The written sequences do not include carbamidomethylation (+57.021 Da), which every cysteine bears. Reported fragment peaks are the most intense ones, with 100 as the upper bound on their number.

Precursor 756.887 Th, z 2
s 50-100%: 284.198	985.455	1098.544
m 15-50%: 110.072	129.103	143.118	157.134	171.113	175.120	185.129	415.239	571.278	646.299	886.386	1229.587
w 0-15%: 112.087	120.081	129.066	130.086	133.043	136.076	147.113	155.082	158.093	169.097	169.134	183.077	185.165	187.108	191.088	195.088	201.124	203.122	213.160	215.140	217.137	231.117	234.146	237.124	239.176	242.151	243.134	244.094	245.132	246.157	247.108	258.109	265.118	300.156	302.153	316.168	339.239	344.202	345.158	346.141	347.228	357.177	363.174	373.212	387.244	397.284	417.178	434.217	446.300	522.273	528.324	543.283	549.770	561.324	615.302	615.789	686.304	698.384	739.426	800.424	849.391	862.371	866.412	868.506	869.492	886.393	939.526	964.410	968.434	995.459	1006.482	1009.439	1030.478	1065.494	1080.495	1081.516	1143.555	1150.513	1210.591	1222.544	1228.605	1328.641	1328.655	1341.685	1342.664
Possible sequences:
1. LAVMIVEADHAGMR, 0.99
Modifications: none
Formula: C64H109N19O19S2
Calculated mass: 1511.7589 Da
Intensity explained: 58%
Backbone bonds with an ion: 9 of 13
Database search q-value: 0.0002
Protein match: Quinone oxidoreductase 1 (qorA7, A0ABY3YZH9)
Protein positions: 271-284
Order taken from the database: L1-A2, E7-A8, A11-M13
Identified fragments:
imm H: 110.072
imm R-NH3: 112.087
AG internal: 129.066
AV-CO internal: 143.118
a2: 157.134
y1-NH3: 158.093
AV internal: 171.113
y1: 175.120
b2: 185.129
IV-CO internal: 185.165
VM-CO internal: 203.122
IV internal: 213.160
MI-CO internal: 217.137
VM internal: 231.117
MI internal: 245.132
b3: 284.198
VEA internal: 300.156
AVM internal: 302.153
VMI internal: 344.202
a4: 387.244
b4: 415.239
y4: 434.217
b5: 528.324
y10(2+): 549.770
y5: 571.278
y6: 686.304
y8: 886.386
y9-NH3: 968.434
y9: 985.455
y10-NH3: 1081.516
y10: 1098.544
y11: 1229.587
y12: 1328.641

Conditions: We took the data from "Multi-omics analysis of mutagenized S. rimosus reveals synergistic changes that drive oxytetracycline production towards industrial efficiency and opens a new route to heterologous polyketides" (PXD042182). Organism: Streptomyces rimosus subsp. rimosus. Sample conditions: material: cells. The proteins underwent trypsin digestion. Acquisition was done on Q Exactive HF. Multiply charged fragments may be listed at their singly charged m/z, since the data were charge-deconvoluted.